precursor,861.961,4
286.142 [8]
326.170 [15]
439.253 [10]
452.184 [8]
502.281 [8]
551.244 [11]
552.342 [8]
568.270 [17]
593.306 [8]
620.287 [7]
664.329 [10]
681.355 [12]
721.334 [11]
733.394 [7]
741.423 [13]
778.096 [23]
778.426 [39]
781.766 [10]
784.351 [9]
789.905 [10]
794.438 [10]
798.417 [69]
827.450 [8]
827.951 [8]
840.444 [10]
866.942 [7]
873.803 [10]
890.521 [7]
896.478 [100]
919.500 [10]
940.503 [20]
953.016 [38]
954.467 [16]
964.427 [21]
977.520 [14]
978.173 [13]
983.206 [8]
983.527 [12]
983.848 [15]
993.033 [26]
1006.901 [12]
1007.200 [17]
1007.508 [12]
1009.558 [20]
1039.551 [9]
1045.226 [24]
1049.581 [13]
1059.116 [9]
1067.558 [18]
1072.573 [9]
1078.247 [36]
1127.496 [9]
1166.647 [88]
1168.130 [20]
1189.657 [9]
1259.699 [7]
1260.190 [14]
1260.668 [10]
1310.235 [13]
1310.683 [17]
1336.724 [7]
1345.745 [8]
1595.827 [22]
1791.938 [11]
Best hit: IVVDAQEATSVPHIFAIGDVAEGRPELTPTAIK
Assignment confidence: 90%
Elemental formula: C154H250N40O49
Monoisotopic mass: 3443.8300 Da
Matched intensity: 48%
Backbone bonds with an ion: 14 of 32
Observed mass: 3443.815 Da
Order taken from the database: I1-V2, D4-A5, S10-V11, P12-H13, A16-I17, G18-D19, V20-A21, E22-K33
Fragment matches:
mz,ion
286.142,internal VDA
741.423,y14^2+
778.096,y22^3+
778.426,y22^3+ iso1
827.450,y16^2+
827.951,y16^2+ iso1
873.803,y25^3+
896.478,b17^2+
919.500,y18^2+
940.503,y27^3+
983.206,y28^3+
993.033,y19^2+
1045.226,y30^3+
1049.581,y20^2+
1067.558,b21^2+
1078.247,y31^3+
1166.647,y22^2+
1259.699,y24^2+
1260.190,y24^2+ iso1
1310.235,y25^2+
1336.724,y26-H2O^2+
1345.745,y26^2+
1791.938,b17

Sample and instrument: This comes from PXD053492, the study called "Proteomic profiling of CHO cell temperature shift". Sampled organism(s): Cricetulus griseus. Conditions of this sample: strain: CHO-K1 (monoclonal antibody producing); material: cells; medium: SFM-II; treatment: 37 °C (no shift). Digested with trypsin. Which instrument and fragmentation? Orbitrap Eclipse and HCD.